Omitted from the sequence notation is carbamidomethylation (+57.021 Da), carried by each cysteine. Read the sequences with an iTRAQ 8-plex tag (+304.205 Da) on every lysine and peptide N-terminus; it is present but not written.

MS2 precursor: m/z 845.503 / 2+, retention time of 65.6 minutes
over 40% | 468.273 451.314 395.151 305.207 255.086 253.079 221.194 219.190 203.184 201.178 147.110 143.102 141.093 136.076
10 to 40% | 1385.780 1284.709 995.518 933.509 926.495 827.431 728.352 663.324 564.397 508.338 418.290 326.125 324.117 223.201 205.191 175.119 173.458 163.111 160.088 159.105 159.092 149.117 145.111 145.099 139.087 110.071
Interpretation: YMEVVSLLK, 99%
Mods: only the fixed ones; Elemental formula: C64[13C]14H132N16[15N]2O20S; Share of listed intensity explained: 18%; Backbone bonds with an ion: 5 of 8; Precursor neutral mass: 1688.991 Da; Cleavage: one end was not made by the enzyme; Stretches of unproven order: M2-E3, S6-L7
Matched peaks:
* 136.076 = Y immonium
* 451.314 = y1
* 468.273 = b1
* 564.397 = y2
* 728.352 = b3
* 926.495 = b5
* 995.518 = b6-H2O

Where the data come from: Sample source (organism): Sus scrofa domesticus. Experimental condition: run type: fraction series; strain: Duroc x Landrace x Large White crossbred; material: longissimus dorsi skeletal muscle; multiplexed diets: control (1.31% lysine), lysine deficiency (0.83% lysine), lysine rescue, pooled reference; fraction: 8. Enzymatic digestion was performed using trypsin. Run on Orbitrap Fusion, fragmented with HCD.